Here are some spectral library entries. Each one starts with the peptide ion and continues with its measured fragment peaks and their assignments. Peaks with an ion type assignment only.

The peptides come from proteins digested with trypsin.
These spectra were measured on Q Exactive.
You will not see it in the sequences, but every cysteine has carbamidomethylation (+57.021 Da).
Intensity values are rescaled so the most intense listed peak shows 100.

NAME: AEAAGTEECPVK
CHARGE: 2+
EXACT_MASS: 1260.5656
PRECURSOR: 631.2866
#mass/charge|Relative|Ion
102.055|23.80|imm E
115.087|17.25|AA-CO internal
129.102|52.59|y1-H2O
130.086|15.00|y1-NH3
143.082|12.57|AA internal
173.092|52.69|a2
201.087|100.00|b2
272.124|56.88|b3
343.234|29.32|y3
503.266|18.21|y4
761.348|14.77|y6
862.397|10.67|y7
919.420|57.47|y8
990.456|26.66|y9
1061.494|25.95|y10
Chance of being right: 90%

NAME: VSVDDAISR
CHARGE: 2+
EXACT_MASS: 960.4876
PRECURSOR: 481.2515
#mass/charge|Relative|Ion
72.081|100.00|imm V
86.097|53.08|imm L/I
159.113|34.91|a2
169.097|7.21|b2-H2O
175.119|20.85|y1
187.108|27.12|b2
215.104|3.98|VD internal
245.124|3.96|y2-NH3
262.150|5.16|y2
375.236|5.22|y3
446.272|21.63|y4
561.299|18.12|y5
676.326|30.66|y6
775.395|14.20|y7
862.426|6.96|y8
Chance of being right: 99%

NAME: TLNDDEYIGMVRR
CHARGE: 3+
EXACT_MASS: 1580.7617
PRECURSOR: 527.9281
#mass/charge|Relative|Ion
136.075|15.44|imm Y
157.109|12.57|y1-H2O
175.120|21.30|y1
187.144|85.84|a2
197.129|4.62|b2-H2O
215.140|11.45|b2
230.077|4.79|ND internal
601.324|17.97|y5-NH3
618.351|7.95|y5
714.410|7.04|y6-NH3
877.475|5.58|y7-NH3
894.497|13.23|y7
1005.526|5.83|y8-H2O
1023.541|35.96|y8
1138.568|33.33|y9
1253.593|16.88|y10
1350.612|29.30|y11-NH3
1367.637|100.00|y11
1480.722|9.03|y12
Chance of being right: 99%

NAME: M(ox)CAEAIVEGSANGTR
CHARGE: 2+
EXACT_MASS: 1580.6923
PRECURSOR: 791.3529
#mass/charge|Relative|Ion
175.119|14.33|y1
308.074|45.70|b2
315.114|9.42|b3-CH4SO
333.190|5.90|y3
379.110|32.64|b3
432.154|5.60|CAEA internal
508.153|14.73|b4
579.190|14.18|b5
605.299|6.56|y6
662.321|41.67|y7
773.357|5.65|y8-H2O
782.847|6.78|parent-NH3^2+
890.432|100.00|y9
1003.516|52.98|y10
1074.554|54.69|y11
1185.586|8.92|y12-H2O
1203.596|41.06|y12
1274.634|34.74|y13
Chance of being right: 99%

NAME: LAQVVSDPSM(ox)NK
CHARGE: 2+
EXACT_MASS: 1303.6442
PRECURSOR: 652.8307
#mass/charge|Relative|Ion
101.071|52.88|imm Q
129.102|14.09|y1-H2O
157.134|13.40|a2
185.128|20.52|b2
187.108|9.44|VS internal
228.134|8.40|QV internal
244.129|7.04|y2-NH3
299.171|9.37|AQV internal
313.187|52.49|b3
408.191|6.30|y3
412.254|14.44|b4
528.278|43.36|y5-CH4SO
574.259|8.61|y5-H2O
592.275|100.00|y5
730.337|14.55|y7-CH4SO
794.335|32.67|y7
829.406|20.25|y8-CH4SO
893.403|35.28|y8
928.469|9.78|y9-CH4SO
992.471|13.78|y9
1102.519|7.73|y10-H2O
Chance of being right: 99%